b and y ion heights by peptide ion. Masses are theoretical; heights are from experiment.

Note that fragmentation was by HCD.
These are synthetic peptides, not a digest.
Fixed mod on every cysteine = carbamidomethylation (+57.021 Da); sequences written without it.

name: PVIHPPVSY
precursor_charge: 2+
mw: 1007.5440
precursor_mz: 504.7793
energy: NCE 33
mz: [182.081, 197.128, 269.113, 272.666, 310.213, 321.192, 370.726, 414.242, 447.271, 465.234, 544.324, 562.287, 641.377, 699.346, 740.445, 812.430, 827.477, 911.499]
rel: [0.83, 0.28, 0.67, 0.24, 0.10, 0.07, 0.20, 0.07, 0.81, 0.09, 0.25, 1.00, 0.05, 0.05, 0.32, 0.08, 0.16, 0.09]
ion: ["y1", "b2", "y2", "b5++", "b3", "b6++", "b7++", "b8++", "b4", "y4", "b5", "y5", "b6", "y6", "b7", "y7", "b8", "y8"]

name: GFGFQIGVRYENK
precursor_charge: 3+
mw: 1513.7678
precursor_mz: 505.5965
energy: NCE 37
mz: [147.113, 205.097, 261.156, 262.119, 433.230, 489.772, 553.262, 553.801, 627.336, 627.817, 655.846, 709.363, 808.431, 865.453, 978.537, 1106.595]
rel: [0.27, 0.57, 0.25, 0.13, 0.06, 0.13, 0.04, 0.10, 0.03, 0.03, 0.18, 0.11, 0.07, 1.00, 0.56, 0.16]
ion: ["y1", "b2", "y2", "b3", "y7++", "y8++", "y4", "y9++", "y10++", "b11++", "y11++", "y5", "y6", "y7", "y8", "y9"]

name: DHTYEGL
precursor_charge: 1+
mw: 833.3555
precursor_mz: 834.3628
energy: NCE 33
mz: [132.102, 189.123, 253.093, 318.166, 354.141, 517.204, 582.277, 646.247, 703.268, 719.336]
rel: [0.02, 0.01, 1.00, 0.03, 0.58, 0.09, 0.01, 0.12, 0.04, 0.02]
ion: ["y1", "y2", "b2", "y3", "b3", "b4", "y5", "b5", "b6", "y6"]

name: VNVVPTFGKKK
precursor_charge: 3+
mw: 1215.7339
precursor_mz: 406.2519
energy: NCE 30
mz: [147.113, 214.119, 275.208, 304.200, 313.187, 354.724, 403.250, 412.255, 452.784, 460.324, 471.774, 502.319, 559.340, 607.393, 708.440, 805.493, 904.561]
rel: [0.07, 0.77, 0.04, 0.01, 0.25, 0.03, 1.00, 0.02, 0.19, 0.10, 0.01, 0.02, 0.04, 0.19, 0.17, 0.87, 0.14]
ion: ["y1", "b2", "y2", "y5++", "b3", "y6++", "y7++", "b4", "y8++", "y4", "b9++", "y9++", "y10++", "y5", "y6", "y7", "y8"]